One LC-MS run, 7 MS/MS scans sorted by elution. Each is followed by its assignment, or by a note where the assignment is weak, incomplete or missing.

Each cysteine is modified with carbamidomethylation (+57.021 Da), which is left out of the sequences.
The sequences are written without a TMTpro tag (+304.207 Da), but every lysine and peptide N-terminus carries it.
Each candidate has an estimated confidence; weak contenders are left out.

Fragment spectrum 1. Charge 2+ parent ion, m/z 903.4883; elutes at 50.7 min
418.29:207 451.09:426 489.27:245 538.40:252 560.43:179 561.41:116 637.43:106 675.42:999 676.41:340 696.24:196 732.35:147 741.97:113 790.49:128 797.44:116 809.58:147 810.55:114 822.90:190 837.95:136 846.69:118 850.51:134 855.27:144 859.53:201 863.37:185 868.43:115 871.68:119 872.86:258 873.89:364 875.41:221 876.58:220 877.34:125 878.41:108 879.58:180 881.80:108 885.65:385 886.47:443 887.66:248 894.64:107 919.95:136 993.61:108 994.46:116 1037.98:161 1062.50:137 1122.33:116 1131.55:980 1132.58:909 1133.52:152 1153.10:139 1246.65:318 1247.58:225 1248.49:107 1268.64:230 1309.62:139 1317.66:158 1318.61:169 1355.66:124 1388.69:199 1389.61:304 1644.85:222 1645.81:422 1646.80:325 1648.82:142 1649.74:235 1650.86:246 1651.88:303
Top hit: LAAN[Deamidated]GGGYCVSK
Match confidence: confident
Runners-up: nothing close
Modified residues: deamidation on N4 | Chemical formula: C66[13C]14H130N16[15N]4O24S | Monoisotopic mass: 1804.9639 Da | Explained intensity: 33% | Backbone bonds with an ion: 9 of 11 | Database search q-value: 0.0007 | Observed mass: 1804.962 Da
Ion assignments:
418.29 207 b1
451.09 426 unknown
489.27 245 b2
538.40 252 y2
560.43 179 b3
561.41 116 unknown
637.43 106 y3
675.42 999 b4
676.41 340 b4 iso1
696.24 196 unknown
732.35 147 b5
741.97 113 unknown
790.49 128 unknown
797.44 116 y4
809.58 147 unknown
810.55 114 unknown
822.90 190 unknown
837.95 136 unknown
846.69 118 unknown
850.51 134 unknown
855.27 144 unknown
859.53 201 unknown
863.37 185 unknown
868.43 115 unknown
871.68 119 unknown
872.86 258 unknown
873.89 364 unknown
875.41 221 unknown
876.58 220 unknown
877.34 125 unknown
878.41 108 unknown
879.58 180 unknown
881.80 108 unknown
885.65 385 unknown
886.47 443 unknown
887.66 248 unknown
894.64 107 p-H2O++
919.95 136 unknown
993.61 108 unknown
994.46 116 unknown
1037.98 161 unknown
1062.50 137 unknown
1122.33 116 unknown
1131.55 980 y8
1132.58 909 unknown
1133.52 152 unknown
1153.10 139 unknown
1246.65 318 y9
1247.58 225 y9 iso1
1248.49 107 unknown
1268.64 230 b10
1309.62 139 unknown
1317.66 158 y10
1318.61 169 unknown
1355.66 124 b11
1388.69 199 y11
1389.61 304 unknown
1644.85 222 unknown
1645.81 422 unknown
1646.80 325 unknown
1648.82 142 unknown
1649.74 235 unknown
1650.86 246 unknown
1651.88 303 unknown

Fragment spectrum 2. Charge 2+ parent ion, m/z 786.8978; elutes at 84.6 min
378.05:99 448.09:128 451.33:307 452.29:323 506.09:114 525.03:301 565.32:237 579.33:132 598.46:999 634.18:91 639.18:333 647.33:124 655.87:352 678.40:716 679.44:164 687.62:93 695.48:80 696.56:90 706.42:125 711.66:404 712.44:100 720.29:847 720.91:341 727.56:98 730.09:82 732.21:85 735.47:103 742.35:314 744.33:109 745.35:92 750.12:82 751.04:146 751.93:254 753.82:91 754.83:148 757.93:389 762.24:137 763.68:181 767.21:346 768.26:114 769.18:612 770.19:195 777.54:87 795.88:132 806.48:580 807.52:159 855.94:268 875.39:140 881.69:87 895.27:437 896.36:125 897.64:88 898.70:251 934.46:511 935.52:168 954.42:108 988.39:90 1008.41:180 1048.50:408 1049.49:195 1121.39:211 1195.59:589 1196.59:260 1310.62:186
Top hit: FLLQQNFDED
Match confidence: confident
Runners-up: nothing close
Modified residues: only the fixed ones | Chemical formula: C65[13C]7H106N14[15N]2O23 | Monoisotopic mass: 1571.7792 Da | Explained intensity: 43% | Backbone bonds with an ion: 8 of 9 | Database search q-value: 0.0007 | Observed mass: 1571.781 Da
Ion assignments:
378.05 99 y3
448.09 128 unknown
451.33 307 unknown
452.29 323 b1
506.09 114 unknown
525.03 301 y4
565.32 237 b2
579.33 132 unknown
598.46 999 unknown
634.18 91 unknown
639.18 333 y5
647.33 124 unknown
655.87 352 unknown
678.40 716 b3
679.44 164 b3 iso1
687.62 93 unknown
695.48 80 unknown
696.56 90 unknown
706.42 125 unknown
711.66 404 unknown
712.44 100 unknown
720.29 847 unknown
720.91 341 unknown
727.56 98 unknown
730.09 82 unknown
732.21 85 unknown
735.47 103 unknown
742.35 314 unknown
744.33 109 unknown
745.35 92 unknown
750.12 82 unknown
751.04 146 unknown
751.93 254 unknown
753.82 91 unknown
754.83 148 unknown
757.93 389 unknown
762.24 137 unknown
763.68 181 unknown
767.21 346 y6
768.26 114 y6 iso1
769.18 612 unknown
770.19 195 unknown
777.54 87 unknown
795.88 132 unknown
806.48 580 b4
807.52 159 b4 iso1
855.94 268 unknown
875.39 140 unknown
881.69 87 unknown
895.27 437 y7
896.36 125 y7 iso1
897.64 88 unknown
898.70 251 unknown
934.46 511 b5
935.52 168 b5 iso1
954.42 108 unknown
988.39 90 unknown
1008.41 180 y8
1048.50 408 b6
1049.49 195 b6 iso1
1121.39 211 y9
1195.59 589 b7
1196.59 260 b7 iso1
1310.62 186 b8

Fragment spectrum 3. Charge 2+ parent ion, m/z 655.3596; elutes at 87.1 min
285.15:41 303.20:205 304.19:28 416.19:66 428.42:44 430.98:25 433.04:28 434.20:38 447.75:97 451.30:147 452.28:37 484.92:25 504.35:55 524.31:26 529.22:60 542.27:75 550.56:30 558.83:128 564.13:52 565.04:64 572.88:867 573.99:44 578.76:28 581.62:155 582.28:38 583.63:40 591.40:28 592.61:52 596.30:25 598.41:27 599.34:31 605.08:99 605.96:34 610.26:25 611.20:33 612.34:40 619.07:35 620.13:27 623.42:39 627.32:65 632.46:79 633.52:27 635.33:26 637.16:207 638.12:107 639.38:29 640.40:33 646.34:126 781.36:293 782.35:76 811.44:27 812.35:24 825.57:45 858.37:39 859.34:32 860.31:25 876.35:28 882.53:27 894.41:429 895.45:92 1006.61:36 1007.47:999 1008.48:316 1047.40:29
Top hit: EFAEILHF
Match confidence: confident
Runners-up: nothing close
Modified residues: only the fixed ones | Chemical formula: C57[13C]7H93N11[15N]2O16 | Monoisotopic mass: 1308.7039 Da | Explained intensity: 60% | Backbone bonds with an ion: 5 of 7 | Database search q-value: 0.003 | Observed mass: 1308.705 Da
Ion assignments:
285.15 41 y2-H2O
303.20 205 y2
304.19 28 unknown
416.19 66 y3
428.42 44 unknown
430.98 25 unknown
433.04 28 unknown
434.20 38 b1
447.75 97 unknown
451.30 147 unknown
452.28 37 unknown
484.92 25 unknown
504.35 55 unknown
524.31 26 unknown
529.22 60 y4
542.27 75 unknown
550.56 30 unknown
558.83 128 unknown
564.13 52 unknown
565.04 64 unknown
572.88 867 b7++
573.99 44 unknown
578.76 28 unknown
581.62 155 unknown
582.28 38 unknown
583.63 40 unknown
591.40 28 unknown
592.61 52 unknown
596.30 25 unknown
598.41 27 unknown
599.34 31 unknown
605.08 99 unknown
605.96 34 unknown
610.26 25 unknown
611.20 33 unknown
612.34 40 unknown
619.07 35 unknown
620.13 27 unknown
623.42 39 unknown
627.32 65 unknown
632.46 79 unknown
633.52 27 unknown
635.33 26 unknown
637.16 207 unknown
638.12 107 unknown
639.38 29 unknown
640.40 33 y5-H2O
646.34 126 p-H2O++
781.36 293 b4
782.35 76 b4 iso1
811.44 27 unknown
812.35 24 unknown
825.57 45 unknown
858.37 39 y7-H2O
859.34 32 unknown
860.31 25 unknown
876.35 28 unknown
882.53 27 unknown
894.41 429 b5
895.45 92 b5 iso1
1006.61 36 unknown
1007.47 999 b6
1008.48 316 b6 iso1
1047.40 29 unknown

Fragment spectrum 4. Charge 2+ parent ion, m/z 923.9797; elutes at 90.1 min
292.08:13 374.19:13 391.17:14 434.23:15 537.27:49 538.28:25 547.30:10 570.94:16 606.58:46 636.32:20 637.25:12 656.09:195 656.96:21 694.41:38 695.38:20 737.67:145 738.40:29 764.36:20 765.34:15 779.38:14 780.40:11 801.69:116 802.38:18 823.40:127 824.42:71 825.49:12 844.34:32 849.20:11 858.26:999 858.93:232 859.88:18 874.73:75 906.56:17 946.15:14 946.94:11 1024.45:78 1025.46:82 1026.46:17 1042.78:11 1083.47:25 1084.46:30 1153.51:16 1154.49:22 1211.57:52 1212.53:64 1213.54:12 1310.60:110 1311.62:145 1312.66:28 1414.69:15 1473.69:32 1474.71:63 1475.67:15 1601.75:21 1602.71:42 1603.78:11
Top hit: ELFEPYGAVYQIN
Match confidence: fairly confident
Runners-up: nothing close
Modified residues: only the fixed ones | Chemical formula: C81[13C]7H128N16[15N]2O25 | Monoisotopic mass: 1845.9474 Da | Explained intensity: 20% | Backbone bonds with an ion: 9 of 12 | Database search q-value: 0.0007 | Observed mass: 1845.945 Da
Ion assignments:
292.08 13 unknown
374.19 13 y3
391.17 14 unknown
434.23 15 b1
537.27 49 y4
538.28 25 unknown
547.30 10 b2
570.94 16 unknown
606.58 46 unknown
636.32 20 y5
637.25 12 unknown
656.09 195 unknown
656.96 21 unknown
694.41 38 b3
695.38 20 b3 iso1
737.67 145 unknown
738.40 29 unknown
764.36 20 unknown
765.34 15 unknown
779.38 14 unknown
780.40 11 unknown
801.69 116 unknown
802.38 18 unknown
823.40 127 b4
824.42 71 b4 iso1
825.49 12 unknown
844.34 32 unknown
849.20 11 unknown
858.26 999 unknown
858.93 232 unknown
859.88 18 unknown
874.73 75 unknown
906.56 17 unknown
946.15 14 unknown
946.94 11 unknown
1024.45 78 y9
1025.46 82 unknown
1026.46 17 unknown
1042.78 11 unknown
1083.47 25 b6
1084.46 30 unknown
1153.51 16 unknown
1154.49 22 unknown
1211.57 52 b8
1212.53 64 unknown
1213.54 12 unknown
1310.60 110 b9
1311.62 145 unknown
1312.66 28 unknown
1414.69 15 unknown
1473.69 32 b10
1474.71 63 unknown
1475.67 15 unknown
1601.75 21 b11
1602.71 42 unknown
1603.78 11 unknown

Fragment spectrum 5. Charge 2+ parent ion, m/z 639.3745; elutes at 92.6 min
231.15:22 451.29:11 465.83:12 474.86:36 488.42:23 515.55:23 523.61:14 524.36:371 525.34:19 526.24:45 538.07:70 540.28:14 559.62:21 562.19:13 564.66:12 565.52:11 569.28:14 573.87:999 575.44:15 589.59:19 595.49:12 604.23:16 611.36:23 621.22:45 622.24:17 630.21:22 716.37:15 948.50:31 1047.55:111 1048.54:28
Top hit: WIDTQVVL
Match confidence: leaning
Runners-up: WLDTQVVL [doubtful]
These differ only by I and L, which have the same mass.
Observed mass: 1276.734 Da
Ion assignments (top candidate):
231.15 22 y2
451.29 11 unknown
465.83 12 unknown
474.86 36 unknown
488.42 23 unknown
515.55 23 unknown
523.61 14 unknown
524.36 371 unknown
525.34 19 unknown
526.24 45 unknown
538.07 70 unknown
540.28 14 unknown
559.62 21 unknown
562.19 13 unknown
564.66 12 unknown
565.52 11 unknown
569.28 14 unknown
573.87 999 unknown
575.44 15 unknown
589.59 19 unknown
595.49 12 unknown
604.23 16 unknown
611.36 23 unknown
621.22 45 unknown
622.24 17 unknown
630.21 22 p-H2O++
716.37 15 unknown
948.50 31 b5
1047.55 111 b6
1048.54 28 b6 iso1

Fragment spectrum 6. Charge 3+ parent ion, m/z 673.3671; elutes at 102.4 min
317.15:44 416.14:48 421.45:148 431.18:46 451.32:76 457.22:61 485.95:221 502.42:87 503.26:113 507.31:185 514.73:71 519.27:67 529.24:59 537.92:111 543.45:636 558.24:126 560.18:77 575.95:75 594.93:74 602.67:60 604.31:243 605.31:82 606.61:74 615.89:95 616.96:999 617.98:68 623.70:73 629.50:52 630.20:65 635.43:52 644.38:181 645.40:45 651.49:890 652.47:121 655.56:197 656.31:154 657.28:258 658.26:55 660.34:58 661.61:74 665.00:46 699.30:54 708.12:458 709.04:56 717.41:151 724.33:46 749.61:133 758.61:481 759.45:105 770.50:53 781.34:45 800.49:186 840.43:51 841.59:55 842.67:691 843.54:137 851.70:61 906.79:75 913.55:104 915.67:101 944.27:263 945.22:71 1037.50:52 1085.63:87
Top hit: NIQVDEANLLTWQGL
Match confidence: fairly confident
Runners-up: nothing close
Modified residues: only the fixed ones | Chemical formula: C84[13C]7H145N21[15N]2O28 | Monoisotopic mass: 2017.0805 Da | Explained intensity: 41% | Backbone bonds with an ion: 10 of 14 | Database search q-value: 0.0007 | Observed mass: 2017.079 Da
Ion assignments:
317.15 44 y3
416.14 48 unknown
421.45 148 unknown
431.18 46 unknown
451.32 76 unknown
457.22 61 unknown
485.95 221 unknown
502.42 87 b6++
503.26 113 y4
507.31 185 unknown
514.73 71 unknown
519.27 67 unknown
529.24 59 unknown
537.92 111 b7++
543.45 636 unknown
558.24 126 unknown
560.18 77 unknown
575.95 75 unknown
594.93 74 b8++
602.67 60 unknown
604.31 243 y5
605.31 82 y5 iso1
606.61 74 unknown
615.89 95 unknown
616.96 999 unknown
617.98 68 unknown
623.70 73 unknown
629.50 52 unknown
630.20 65 unknown
635.43 52 unknown
644.38 181 unknown
645.40 45 unknown
651.49 890 b9++
652.47 121 unknown
655.56 197 unknown
656.31 154 unknown
657.28 258 unknown
658.26 55 unknown
660.34 58 b3
661.61 74 unknown
665.00 46 unknown
699.30 54 unknown
708.12 458 b10++
709.04 56 unknown
717.41 151 y6
724.33 46 unknown
749.61 133 b11-H2O++
758.61 481 b11++
759.45 105 unknown
770.50 53 unknown
781.34 45 unknown
800.49 186 unknown
840.43 51 unknown
841.59 55 unknown
842.67 691 b12-H2O++
843.54 137 unknown
851.70 61 unknown
906.79 75 unknown
913.55 104 unknown
915.67 101 b13++
944.27 263 b14++
945.22 71 unknown
1037.50 52 unknown
1085.63 87 unknown

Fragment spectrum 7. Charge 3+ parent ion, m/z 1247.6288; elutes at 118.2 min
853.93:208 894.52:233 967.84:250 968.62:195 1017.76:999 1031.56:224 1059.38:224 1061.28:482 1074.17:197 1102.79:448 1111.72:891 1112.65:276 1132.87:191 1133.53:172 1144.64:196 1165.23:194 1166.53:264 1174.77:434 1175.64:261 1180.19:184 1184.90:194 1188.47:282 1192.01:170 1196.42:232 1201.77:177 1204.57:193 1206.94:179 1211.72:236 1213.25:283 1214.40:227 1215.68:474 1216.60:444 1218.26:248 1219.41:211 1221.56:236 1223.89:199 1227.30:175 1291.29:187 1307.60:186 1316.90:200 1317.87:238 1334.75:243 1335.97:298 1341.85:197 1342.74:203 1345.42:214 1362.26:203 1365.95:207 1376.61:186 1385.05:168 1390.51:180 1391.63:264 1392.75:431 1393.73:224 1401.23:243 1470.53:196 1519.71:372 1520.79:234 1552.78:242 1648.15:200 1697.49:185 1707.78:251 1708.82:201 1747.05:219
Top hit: AFGAAGETIVIEELLDGEEVSCLCFTDGK at M+2
Match confidence: leaning
Runners-up: nothing close
Observed mass: 3739.865 Da (M+2 peak)
Ion assignments:
853.93 208 unknown
894.52 233 unknown
967.84 250 b16++
968.62 195 unknown
1017.76 999 y15++
1031.56 224 y6
1059.38 224 unknown
1061.28 482 unknown
1074.17 197 y16++
1102.79 448 unknown
1111.72 891 unknown
1112.65 276 unknown
1132.87 191 unknown
1133.53 172 unknown
1144.64 196 y7
1165.23 194 unknown
1166.53 264 unknown
1174.77 434 b20++
1175.64 261 unknown
1180.19 184 unknown
1184.90 194 unknown
1188.47 282 unknown
1192.01 170 unknown
1196.42 232 unknown
1201.77 177 unknown
1204.57 193 unknown
1206.94 179 unknown
1211.72 236 unknown
1213.25 283 unknown
1214.40 227 unknown
1215.68 474 unknown
1216.60 444 unknown
1218.26 248 b21++
1219.41 211 unknown
1221.56 236 b10
1223.89 199 unknown
1227.30 175 unknown
1291.29 187 unknown
1307.60 186 unknown
1316.90 200 unknown
1317.87 238 unknown
1334.75 243 b11
1335.97 298 unknown
1341.85 197 unknown
1342.74 203 unknown
1345.42 214 unknown
1362.26 203 unknown
1365.95 207 y21++
1376.61 186 unknown
1385.05 168 unknown
1390.51 180 unknown
1391.63 264 y9
1392.75 431 unknown
1393.73 224 unknown
1401.23 243 unknown
1470.53 196 unknown
1519.71 372 unknown
1520.79 234 unknown
1552.78 242 unknown
1648.15 200 unknown
1697.49 185 unknown
1707.78 251 unknown
1708.82 201 unknown
1747.05 219 unknown

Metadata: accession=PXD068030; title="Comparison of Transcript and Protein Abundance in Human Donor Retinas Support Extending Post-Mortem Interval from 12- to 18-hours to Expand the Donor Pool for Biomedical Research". The sample material stems from Homo sapiens. The sample: material: retina (macular punch inferior to fovea); mixed in multiplex: post-mortem interval 12 h and 18 h, 7 donors; fraction: high pH fraction 25% acetonitrile. Cleaved with trypsin. Fragmentation: CID; instrument: Orbitrap Eclipse. Expect fragment mass errors of up to 0.5 m/z.